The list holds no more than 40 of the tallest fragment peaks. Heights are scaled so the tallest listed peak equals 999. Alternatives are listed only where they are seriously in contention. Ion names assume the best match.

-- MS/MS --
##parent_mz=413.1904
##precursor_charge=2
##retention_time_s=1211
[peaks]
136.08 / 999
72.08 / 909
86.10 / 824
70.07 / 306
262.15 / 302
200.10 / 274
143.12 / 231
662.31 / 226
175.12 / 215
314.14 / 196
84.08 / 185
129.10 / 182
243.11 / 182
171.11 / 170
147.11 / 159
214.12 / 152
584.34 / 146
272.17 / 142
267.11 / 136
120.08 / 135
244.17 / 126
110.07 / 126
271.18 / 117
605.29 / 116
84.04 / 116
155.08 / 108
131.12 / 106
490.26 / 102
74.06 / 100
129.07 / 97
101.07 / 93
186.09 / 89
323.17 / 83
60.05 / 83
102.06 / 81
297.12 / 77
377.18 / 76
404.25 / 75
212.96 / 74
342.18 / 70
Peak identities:
60.05 → imm. S
86.10 → imm. L/I
136.08 → imm. Y
175.12 → y(1)
262.15 → y(2)
377.18 → y(3)
490.26 → y(4)
605.29 → y(5)
662.31 → y(6)
Peptide: YGDLDSR, near certain
Modifications: none
Precursor error: -0.2 ppm
Matched intensity: 37%
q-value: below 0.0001
Source protein: Phosphatidate cytidylyltransferase (CDS1, G3MZU2)
Species: Bos taurus
Observed mass: 824.366 Da
Order taken from the database: none

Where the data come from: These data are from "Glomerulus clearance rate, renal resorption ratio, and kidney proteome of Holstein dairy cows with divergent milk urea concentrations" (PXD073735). The sample was obtained from Bos taurus. Recorded for this sample: strain: German Holstein; material: kidney cortex and medulla; medium: total mixed ration, 15% crude protein. Protease for the digest: trypsin. The data come from Q Exactive HF.